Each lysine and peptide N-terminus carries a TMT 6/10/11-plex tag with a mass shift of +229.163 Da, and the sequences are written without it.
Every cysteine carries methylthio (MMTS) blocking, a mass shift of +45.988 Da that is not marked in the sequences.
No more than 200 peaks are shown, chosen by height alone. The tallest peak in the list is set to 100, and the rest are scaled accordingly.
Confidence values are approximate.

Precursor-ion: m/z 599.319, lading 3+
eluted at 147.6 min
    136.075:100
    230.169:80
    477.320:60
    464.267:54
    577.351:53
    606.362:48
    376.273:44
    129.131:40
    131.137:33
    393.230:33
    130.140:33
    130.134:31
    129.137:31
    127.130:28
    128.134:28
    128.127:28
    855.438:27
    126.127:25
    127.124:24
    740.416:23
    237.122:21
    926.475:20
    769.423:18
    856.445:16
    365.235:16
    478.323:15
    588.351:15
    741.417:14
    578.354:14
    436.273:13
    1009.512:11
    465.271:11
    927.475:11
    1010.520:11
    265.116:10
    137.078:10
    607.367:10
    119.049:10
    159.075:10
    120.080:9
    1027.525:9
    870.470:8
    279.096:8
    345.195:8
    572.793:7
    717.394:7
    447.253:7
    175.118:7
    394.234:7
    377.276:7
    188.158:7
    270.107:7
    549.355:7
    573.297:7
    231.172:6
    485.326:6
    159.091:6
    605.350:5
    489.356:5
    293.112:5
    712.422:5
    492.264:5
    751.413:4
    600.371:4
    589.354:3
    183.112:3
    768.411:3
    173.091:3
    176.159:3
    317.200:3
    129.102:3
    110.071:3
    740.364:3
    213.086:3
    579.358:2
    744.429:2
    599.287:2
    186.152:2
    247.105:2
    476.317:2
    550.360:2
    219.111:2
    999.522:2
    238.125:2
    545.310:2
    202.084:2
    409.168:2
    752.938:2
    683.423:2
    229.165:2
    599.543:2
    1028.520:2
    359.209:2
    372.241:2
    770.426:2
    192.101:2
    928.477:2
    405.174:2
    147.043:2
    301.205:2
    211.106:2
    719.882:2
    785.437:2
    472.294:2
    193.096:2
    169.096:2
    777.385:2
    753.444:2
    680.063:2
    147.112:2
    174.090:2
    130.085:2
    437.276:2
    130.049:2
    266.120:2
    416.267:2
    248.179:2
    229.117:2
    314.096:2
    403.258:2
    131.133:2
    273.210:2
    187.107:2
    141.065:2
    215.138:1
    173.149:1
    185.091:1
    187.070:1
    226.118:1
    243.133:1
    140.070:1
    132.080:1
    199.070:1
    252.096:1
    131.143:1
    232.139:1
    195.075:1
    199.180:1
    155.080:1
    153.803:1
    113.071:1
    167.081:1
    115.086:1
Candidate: YALYDATYETK 0.99
PTMs: only the fixed ones
Elemental formula: C78[13C]8H128N14[15N]2O25
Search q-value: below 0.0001
Neutral mass: 1794.935 Da
Order taken from the database: none
Ions assigned: 136.075 is Y immonium, 230.169 is cleaved tag, 477.320 is y2, 464.267 is b2, 577.351 is b3, 606.362 is y3, 376.273 is y1, 129.131 is reporter ion, 131.137 is reporter ion, 393.230 is b1, 130.140 is reporter ion, 130.134 is reporter ion, 129.137 is reporter ion, 127.130 is reporter ion, 128.134 is reporter ion, 128.127 is reporter ion, 855.438 is b5, 126.127 is reporter ion, 127.124 is reporter ion, 740.416 is b4, 237.122 is TY-CO internal, 926.475 is b6, 769.423 is y4, 856.445 is b5 isotope, 365.235 is a1, 478.323 is y2 isotope, 588.351 is y3-H2O, 741.417 is b4 isotope, 578.354 is b3 isotope, 436.273 is a2, 1009.512 is b7-H2O, 465.271 is b2 isotope, 927.475 is b6 isotope, 1010.520 is b7-H2O isotope, 265.116 is TY internal, 137.078 is Y immonium isotope, 607.367 is y3 isotope, 159.075 is DA-CO internal, 1027.525 is b7, 870.470 is y5, 279.096 is YD internal, 394.234 is b1 isotope, 377.276 is y1 isotope, 549.355 is a3, 231.172 is cleaved tag isotope, 293.112 is YE internal, 712.422 is a4, 751.413 is y4-H2O, 589.354 is y3-H2O isotope, 173.091 is AT internal, 579.358 is b3 2nd isotope, 247.105 is TY-H2O internal, 550.360 is a3 isotope, 999.522 is a7, 238.125 is TY-CO internal isotope, 1028.520 is b7 isotope, 770.426 is y4 isotope, 928.477 is b6 2nd isotope, 437.276 is a2 isotope, 266.120 is TY internal isotope, 131.133 is reporter ion, 187.070 is DA internal, 131.143 is reporter ion, 155.080 is AT-H2O internal

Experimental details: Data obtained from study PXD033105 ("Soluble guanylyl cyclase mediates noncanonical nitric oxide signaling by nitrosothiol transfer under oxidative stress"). Species in the dataset: Mus musculus and Rattus norvegicus. The enzyme used for digestion was trypsin. Source instrument: Q Exactive HF.